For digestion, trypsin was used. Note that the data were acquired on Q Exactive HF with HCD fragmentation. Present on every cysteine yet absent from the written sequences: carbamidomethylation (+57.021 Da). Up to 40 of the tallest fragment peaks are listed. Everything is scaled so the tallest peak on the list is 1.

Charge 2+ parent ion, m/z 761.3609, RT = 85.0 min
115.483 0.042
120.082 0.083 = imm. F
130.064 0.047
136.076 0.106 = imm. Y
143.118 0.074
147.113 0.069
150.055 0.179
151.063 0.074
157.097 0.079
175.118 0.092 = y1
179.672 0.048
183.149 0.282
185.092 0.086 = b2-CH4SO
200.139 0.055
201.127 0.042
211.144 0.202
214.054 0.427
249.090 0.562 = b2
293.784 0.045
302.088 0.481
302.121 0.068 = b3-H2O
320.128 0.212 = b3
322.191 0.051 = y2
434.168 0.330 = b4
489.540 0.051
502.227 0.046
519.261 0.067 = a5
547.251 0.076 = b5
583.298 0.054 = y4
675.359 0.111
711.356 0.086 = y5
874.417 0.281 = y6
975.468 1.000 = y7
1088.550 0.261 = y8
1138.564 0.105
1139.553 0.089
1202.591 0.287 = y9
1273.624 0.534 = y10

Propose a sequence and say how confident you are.
TM[+15.9949]ANITYQNFFR
Estimated confidence: confident, 99%
Runners-up: none

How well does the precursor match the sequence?
The calculated value is m/z 761.3614, and the resulting error is -0.6 ppm.

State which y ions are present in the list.
y1, y2, y4, y5, y6, y7, y8, y9 and y10.

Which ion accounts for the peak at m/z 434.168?
The ion at m/z 434.168 is b4, corresponding to the first 4 residues (TMAN), charge 1+.

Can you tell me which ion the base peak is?
Peak m/z 975.468 -> y7: the last 7 residues (TYQNFFR), charge 1+.